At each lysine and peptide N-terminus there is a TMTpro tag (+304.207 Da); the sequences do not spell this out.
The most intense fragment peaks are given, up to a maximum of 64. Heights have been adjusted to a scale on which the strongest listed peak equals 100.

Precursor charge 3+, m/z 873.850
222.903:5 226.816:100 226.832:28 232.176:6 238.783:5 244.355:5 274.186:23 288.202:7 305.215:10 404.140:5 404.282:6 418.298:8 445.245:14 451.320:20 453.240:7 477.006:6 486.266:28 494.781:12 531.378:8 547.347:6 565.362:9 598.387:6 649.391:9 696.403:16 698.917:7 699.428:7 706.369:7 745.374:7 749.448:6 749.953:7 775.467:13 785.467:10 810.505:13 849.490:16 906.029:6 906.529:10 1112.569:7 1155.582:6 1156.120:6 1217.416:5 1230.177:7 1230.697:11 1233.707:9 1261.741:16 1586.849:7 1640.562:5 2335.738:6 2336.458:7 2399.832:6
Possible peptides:
* LKNEFGVTAELIMNK: 99%
PTMs: only the fixed ones
Elemental formula: C100[13C]21H202N22[15N]6O32S
Calculated monoisotopic mass: 2618.5287 Da
Bonds covered: 9 of 14
Source protein: arsenite-transporting ATPase (Bd3763, Q6MH02)
Residues: 220-234
Protein's organism: Bdellovibrio bacteriovorus
Measured neutral mass: 2618.528 Da
Order taken from the database: K2-E4, F5-G6, V7-T8, A9-E10
Ions assigned:
305.215: whole tag
418.298: b1
451.320: y1
547.347: b4++
565.362: y2
649.391: b6++
696.403: y3
749.448: b8++
749.953: b8++ 13C
849.490: b10++
906.029: b11++
906.529: b11++ 13C

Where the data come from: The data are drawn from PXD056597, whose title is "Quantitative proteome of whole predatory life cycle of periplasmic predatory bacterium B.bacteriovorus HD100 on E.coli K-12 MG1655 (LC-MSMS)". The specimen is from Bdellovibrio bacteriovorus HD100. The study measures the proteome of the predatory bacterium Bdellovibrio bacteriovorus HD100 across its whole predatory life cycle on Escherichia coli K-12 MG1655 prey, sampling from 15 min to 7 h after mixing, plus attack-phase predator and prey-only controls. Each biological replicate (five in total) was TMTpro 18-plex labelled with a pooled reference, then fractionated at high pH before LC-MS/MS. Sample conditions: strain: HD100 and K-12 MG1655; material: cell pellet; genotype: wild type; medium: Ca/HEPES buffer. The digesting enzyme was trypsin. Measurements were performed with Orbitrap Fusion Lumos as the instrument.